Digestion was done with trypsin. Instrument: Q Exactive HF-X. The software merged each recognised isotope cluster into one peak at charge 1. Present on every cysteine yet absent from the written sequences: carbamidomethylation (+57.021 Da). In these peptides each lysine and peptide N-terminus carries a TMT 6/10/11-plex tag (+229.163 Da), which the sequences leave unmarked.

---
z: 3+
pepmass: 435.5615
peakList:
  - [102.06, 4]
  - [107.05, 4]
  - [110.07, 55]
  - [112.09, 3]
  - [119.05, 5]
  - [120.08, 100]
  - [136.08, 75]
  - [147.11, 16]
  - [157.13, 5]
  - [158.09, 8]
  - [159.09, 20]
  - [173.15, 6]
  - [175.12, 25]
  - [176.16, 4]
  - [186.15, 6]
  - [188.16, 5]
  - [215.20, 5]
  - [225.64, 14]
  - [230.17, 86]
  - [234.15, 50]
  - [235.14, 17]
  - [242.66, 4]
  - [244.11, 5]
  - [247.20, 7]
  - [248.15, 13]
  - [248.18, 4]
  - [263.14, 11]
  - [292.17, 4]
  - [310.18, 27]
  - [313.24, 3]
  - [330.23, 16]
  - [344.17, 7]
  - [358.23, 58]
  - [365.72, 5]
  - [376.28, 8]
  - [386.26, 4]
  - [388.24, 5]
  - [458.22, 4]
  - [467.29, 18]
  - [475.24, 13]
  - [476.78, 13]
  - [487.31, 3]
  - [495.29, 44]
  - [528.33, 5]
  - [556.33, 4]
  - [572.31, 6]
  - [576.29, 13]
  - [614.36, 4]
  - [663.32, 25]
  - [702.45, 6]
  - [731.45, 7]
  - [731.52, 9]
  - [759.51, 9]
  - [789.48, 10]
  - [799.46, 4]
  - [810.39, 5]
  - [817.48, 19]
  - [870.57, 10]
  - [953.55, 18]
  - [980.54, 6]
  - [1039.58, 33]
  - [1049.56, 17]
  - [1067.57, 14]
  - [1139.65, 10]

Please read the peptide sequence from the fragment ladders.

Since the precursor at m/z 435.5615 has charge 3+, its neutral mass is 1303.663 Da.

y ions in order from the C-terminus, measured from water plus a proton (19.018):
y1 175.12: +156.10 = R
y ion 475.24: +300.12 = possibly H + Y, or N + W
y ion 576.29: +101.05 = T
y ion 663.32: +87.03 = S
y ion 810.39: +147.07 = F
Subtracting the last y ion from MH+: 494.28 = possibly H + Q, after taking off the terminal +229.16

Start at 1.007 (a proton) and follow the b series from the N-terminus:
b1 358.23: +357.22 = Q with the terminal +229.16
b2 495.29: +137.06 = H

That gives QHFST(300.12 Da)R; these steps do not settle the rest.

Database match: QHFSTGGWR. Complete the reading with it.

GGW accounts for the 300.12 gap (calc. 300.122).
Its calculated mass is 1303.662 Da, and the precursor gives 1303.663.

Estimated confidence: firm, 99%
Ion assignments: 175.12 y1 | 475.24 y4 | 576.29 y5 | 663.32 y6 | 810.39 y7 | 358.23 b1 | 495.29 b2 | 248.15 b2++ | 158.09 y1-NH3 | 344.17 y2-NH3 | 458.22 y4-NH3 | 330.23 a1 | 467.29 a2 | 614.36 a3 | 244.11 internal GW | 110.07 immonium H | 112.09 immonium R-NH3 | 120.08 immonium F | 159.09 immonium W | 230.17 tag ion